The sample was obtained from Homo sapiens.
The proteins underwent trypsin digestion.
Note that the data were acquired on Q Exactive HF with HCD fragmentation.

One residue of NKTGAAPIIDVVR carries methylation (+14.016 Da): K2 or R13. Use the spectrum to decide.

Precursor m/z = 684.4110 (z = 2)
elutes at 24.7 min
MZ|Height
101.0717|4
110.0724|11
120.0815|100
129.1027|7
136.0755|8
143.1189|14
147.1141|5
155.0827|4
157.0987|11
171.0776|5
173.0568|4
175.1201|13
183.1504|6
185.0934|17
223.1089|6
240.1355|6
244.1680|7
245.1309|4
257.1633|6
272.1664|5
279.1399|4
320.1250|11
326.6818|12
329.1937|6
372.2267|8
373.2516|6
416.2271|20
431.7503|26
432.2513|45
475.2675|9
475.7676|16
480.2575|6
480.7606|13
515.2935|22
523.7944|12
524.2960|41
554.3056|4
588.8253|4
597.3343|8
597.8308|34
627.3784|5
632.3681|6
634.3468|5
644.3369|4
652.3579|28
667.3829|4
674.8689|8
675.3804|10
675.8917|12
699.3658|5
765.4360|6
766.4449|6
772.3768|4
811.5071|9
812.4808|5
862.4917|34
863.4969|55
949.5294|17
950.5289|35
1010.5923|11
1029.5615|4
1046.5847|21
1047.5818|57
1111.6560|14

K2 is the modified position, so the peptide reads NK[Methyl]TGAAPIIDVVR. ion(s): y(1)+ at 175.1201, y(10)+ at 1010.5923 and y(11)+ at 1111.6560 | fits: K2 | does not fit: R13.

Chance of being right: 0.90
Assigned peaks: {"175.1201": "y(1)+", "373.2516": "y(3)+", "811.5071": "y(7)+", "1010.5923": "y(10)+", "1111.6560": "y(11)+", "627.3784": "y(12)++", "257.1633": "b(2)+", "240.1355": "b(2)-NH3+", "863.4969": "b(9)-NH3+", "432.2513": "b(9)-NH3++", "588.8253": "b(12)-NH3++", "675.8917": "precursor-NH3++", "372.2267": "internal-K[Methyl]TGA"}